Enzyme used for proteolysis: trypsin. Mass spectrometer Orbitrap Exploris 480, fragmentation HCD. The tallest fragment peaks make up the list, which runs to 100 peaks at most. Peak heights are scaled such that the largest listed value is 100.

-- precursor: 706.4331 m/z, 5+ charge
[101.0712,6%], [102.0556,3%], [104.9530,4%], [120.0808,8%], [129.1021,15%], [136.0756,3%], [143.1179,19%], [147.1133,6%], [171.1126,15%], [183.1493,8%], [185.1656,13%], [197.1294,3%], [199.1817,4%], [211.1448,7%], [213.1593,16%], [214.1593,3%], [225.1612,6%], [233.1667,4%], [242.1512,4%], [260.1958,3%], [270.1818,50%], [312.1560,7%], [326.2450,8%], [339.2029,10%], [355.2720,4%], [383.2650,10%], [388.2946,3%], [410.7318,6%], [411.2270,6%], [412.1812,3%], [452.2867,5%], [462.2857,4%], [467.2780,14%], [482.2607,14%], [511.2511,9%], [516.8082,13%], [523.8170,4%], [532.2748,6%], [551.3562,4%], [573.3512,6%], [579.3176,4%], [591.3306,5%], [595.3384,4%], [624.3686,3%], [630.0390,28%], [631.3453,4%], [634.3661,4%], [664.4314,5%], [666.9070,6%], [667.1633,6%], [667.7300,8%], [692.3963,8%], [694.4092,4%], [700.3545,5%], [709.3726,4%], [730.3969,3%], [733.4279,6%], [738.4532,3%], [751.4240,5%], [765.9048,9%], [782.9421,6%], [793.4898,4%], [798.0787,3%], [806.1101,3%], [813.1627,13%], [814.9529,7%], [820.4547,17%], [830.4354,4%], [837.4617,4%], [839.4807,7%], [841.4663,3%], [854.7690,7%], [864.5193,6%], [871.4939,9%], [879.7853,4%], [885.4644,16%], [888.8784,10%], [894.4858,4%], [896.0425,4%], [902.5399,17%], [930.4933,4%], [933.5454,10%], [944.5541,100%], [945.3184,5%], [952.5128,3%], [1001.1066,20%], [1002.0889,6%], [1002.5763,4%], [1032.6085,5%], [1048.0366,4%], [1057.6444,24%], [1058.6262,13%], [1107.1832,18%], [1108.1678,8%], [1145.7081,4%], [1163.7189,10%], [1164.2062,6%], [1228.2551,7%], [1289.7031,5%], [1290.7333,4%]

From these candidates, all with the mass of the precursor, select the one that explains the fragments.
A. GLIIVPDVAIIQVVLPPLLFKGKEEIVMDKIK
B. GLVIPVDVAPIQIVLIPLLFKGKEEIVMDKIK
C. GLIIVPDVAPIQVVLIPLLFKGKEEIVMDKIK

Chosen: B (GLVIPVDVAPIQIVLIPLLFKGKEEIVMDKIK). In terms of matched b and y ions, the counts are 12 for A, 24 for B and 17 for C.

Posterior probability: 99%
Ion assignments: 101.07 -> immonium Q, 102.06 -> immonium E, 120.08 -> immonium F, 129.10 -> y1-H2O, 143.12 -> a2, 147.11 -> y1, 171.11 -> b2, 183.15 -> int IP-CO, 185.17 -> int LV-CO, 197.13 -> int PV, 211.14 -> int IP, 213.16 -> int LV, 242.15 -> int IQ, 260.20 -> y2, 270.18 -> b3, 312.16 -> int PVD, 326.25 -> int LVI, 339.20 -> int PIQ, 355.27 -> a4, 383.27 -> b4, 388.29 -> y3, 411.23 -> int PVDV, 452.29 -> int PIQI, 482.26 -> int PVDVA, 551.36 -> int PIQIV, 579.32 -> int PVDVAP, 630.04 -> y16 3+, 634.37 -> y5, 667.73 -> y17 3+, 694.41 -> b7, 733.43 -> y6, 738.45 -> y19 3+, 782.94 -> y13 2+, 793.49 -> b8, 839.48 -> y14 2+, 864.52 -> b9, 888.88 -> y23 3+, 896.04 -> y15 2+, 944.55 -> y16 2+, 1001.11 -> y17 2+, 1057.64 -> y18 2+, 1107.18 -> y19 2+, 1163.72 -> y20 2+, 1289.70 -> y11